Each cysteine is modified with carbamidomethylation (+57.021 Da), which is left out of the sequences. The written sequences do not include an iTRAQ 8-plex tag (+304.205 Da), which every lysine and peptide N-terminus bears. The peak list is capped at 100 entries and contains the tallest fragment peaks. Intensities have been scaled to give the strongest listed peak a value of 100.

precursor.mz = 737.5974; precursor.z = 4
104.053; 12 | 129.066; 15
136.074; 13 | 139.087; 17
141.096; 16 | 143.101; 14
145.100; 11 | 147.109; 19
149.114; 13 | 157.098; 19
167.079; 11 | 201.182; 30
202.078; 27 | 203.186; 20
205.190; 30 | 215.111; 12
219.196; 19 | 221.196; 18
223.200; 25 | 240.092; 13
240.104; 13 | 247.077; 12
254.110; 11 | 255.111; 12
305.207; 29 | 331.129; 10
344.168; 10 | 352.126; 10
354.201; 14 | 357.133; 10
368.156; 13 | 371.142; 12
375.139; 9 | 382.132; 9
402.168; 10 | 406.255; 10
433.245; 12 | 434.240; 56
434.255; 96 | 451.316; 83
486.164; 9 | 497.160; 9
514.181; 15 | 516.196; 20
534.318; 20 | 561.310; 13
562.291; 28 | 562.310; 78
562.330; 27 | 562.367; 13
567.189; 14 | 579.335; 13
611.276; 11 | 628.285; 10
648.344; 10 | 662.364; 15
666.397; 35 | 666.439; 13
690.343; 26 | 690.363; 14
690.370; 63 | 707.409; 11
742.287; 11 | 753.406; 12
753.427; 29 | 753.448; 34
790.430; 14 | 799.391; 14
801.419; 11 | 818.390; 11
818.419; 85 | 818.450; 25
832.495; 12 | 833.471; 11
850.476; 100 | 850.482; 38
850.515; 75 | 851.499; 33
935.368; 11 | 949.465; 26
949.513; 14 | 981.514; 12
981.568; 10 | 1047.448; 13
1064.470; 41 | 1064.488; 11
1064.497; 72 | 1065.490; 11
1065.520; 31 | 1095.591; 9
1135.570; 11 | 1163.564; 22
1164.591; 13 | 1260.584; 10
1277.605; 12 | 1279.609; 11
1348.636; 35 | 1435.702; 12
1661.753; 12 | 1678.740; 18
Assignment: EQQQMDVNASNESSNMPSSQK
Conf.: 99%
Formula: C104[13C]14H195N35[15N]2O46S2
Precursor mass error: -10.3 ppm
Bond coverage: 16 of 20
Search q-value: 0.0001
Measured neutral mass: 2946.360 Da
Order not shown by the fragments: N11-E12, N15-M16, S19-Q20
Matched peaks:
  434.255 b(1)
  818.419 b(4)
  451.316 y(1)
  562.310 b(2)
  1064.497 b(6)
  690.370 b(3)
  850.482 y(5)
  666.397 y(3)
  1348.636 b(9)
  753.448 y(4)
  949.465 b(5)
  1163.564 b(7)
  534.318 a(2)
  1678.740 b(12)
  790.430 a(4)
  1164.591 y(8)-18
  104.053 imm. M
  1435.702 b(10)
  1277.605 b(8)
  832.495 y(5)-18
  1661.753 b(12)-17
  801.419 b(4)-17
  1135.570 a(7)
  1065.490 y(17)^2
  833.471 y(5)-17
  406.255 a(1)
  1260.584 b(8)-17
  1095.591 y(7)

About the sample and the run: The origin of the sample is Arachis hypogaea. The enzyme used for digestion was trypsin. The data come from TripleTOF 5600.